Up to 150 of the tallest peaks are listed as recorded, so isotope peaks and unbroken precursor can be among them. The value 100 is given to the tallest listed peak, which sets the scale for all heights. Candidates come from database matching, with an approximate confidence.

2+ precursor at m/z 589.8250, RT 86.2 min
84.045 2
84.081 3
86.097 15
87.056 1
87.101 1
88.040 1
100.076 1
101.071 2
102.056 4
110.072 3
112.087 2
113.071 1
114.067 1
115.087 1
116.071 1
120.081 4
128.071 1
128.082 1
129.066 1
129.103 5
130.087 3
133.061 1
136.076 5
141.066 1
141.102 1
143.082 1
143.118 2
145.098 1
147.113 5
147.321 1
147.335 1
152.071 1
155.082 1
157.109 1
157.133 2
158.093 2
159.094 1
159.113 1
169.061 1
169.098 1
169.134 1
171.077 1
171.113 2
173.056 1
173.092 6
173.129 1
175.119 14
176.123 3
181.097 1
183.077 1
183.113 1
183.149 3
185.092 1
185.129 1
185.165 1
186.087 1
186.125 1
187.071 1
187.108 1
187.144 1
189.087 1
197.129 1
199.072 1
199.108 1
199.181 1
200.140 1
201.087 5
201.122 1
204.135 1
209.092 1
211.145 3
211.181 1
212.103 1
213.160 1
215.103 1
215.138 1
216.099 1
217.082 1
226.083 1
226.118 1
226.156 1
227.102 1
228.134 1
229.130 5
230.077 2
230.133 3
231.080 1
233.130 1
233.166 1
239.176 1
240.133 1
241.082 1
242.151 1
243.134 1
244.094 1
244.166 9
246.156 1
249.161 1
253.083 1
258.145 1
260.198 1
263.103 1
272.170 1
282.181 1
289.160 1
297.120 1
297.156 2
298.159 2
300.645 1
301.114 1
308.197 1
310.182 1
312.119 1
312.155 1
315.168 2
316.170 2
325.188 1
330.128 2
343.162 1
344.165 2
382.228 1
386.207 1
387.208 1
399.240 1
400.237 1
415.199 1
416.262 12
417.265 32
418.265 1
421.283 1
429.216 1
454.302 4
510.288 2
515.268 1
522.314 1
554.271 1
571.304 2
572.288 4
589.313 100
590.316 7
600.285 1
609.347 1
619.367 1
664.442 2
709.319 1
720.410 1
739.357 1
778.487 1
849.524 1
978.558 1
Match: AEEANPIPIPK
Probability: 0.98
Close rivals: none found
Modifications: none
Molecular formula: C53H87N13O17
Calculated mass: 1177.6343 Da
Precursor error: +1.0 ppm
Intensity explained: 20%
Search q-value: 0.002
Source protein: alpha-1,2-Mannosidase (mans-1, P90787)
Organism: Caenorhabditis elegans
Neutral mass: 1177.635 Da
Order taken from the database: A1-E2, P6-I7, P8-I9
Peak identities: y1 147.11, y2 244.17, y4 454.30, y6 664.44, y7 778.49, y8 849.52, y9 978.56, b2 201.09, b3 330.13, y1-H2O 129.10, y1-NH3 130.09, y2-H2O 226.16, b2-H2O 183.08, b3-H2O 312.12, a2 173.09, PIP internal 308.20, NPI internal 325.19, PIPI internal 421.28, immonium E-H2O 84.05, immonium K-NH3 84.08, immonium L/I 86.10, immonium N 87.06, immonium E 102.06, immonium L/I 13C 87.10

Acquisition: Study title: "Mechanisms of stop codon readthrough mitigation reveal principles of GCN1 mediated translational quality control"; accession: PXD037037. The study's record names Caenorhabditis elegans and Homo sapiens. Digestion was done with trypsin. Peptides were fragmented with HCD and the spectra were recorded on Q Exactive HF.